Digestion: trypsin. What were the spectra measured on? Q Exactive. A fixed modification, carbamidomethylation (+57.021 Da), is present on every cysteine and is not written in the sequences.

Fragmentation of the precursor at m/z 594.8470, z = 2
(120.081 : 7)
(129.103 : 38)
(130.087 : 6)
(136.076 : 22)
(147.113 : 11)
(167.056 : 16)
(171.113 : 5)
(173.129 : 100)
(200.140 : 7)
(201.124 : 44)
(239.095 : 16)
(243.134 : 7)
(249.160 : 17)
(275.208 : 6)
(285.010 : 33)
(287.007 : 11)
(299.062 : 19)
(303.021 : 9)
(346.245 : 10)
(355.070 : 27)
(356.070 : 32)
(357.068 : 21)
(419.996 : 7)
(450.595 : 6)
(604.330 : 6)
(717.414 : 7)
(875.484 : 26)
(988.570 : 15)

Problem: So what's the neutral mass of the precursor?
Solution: Result 1187.679 Da; calc: (m/z − 1.00728) × 2.

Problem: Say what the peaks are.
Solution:
y1-H2O+	129.103
y1-NH3+	130.087
y1+	147.113
int. LG	171.113
a2+	173.129
int. AK	200.140
b2+	201.124
int. LE	243.134
y2+	275.208
y3+	346.245
y5+	604.330
y6+	717.414
y8+	875.484
y9+	988.570

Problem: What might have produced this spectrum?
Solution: SLLGTLEEAKK - secure, 99%

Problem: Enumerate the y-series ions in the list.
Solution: y1, y2, y3, y5, y6, y8 and y9.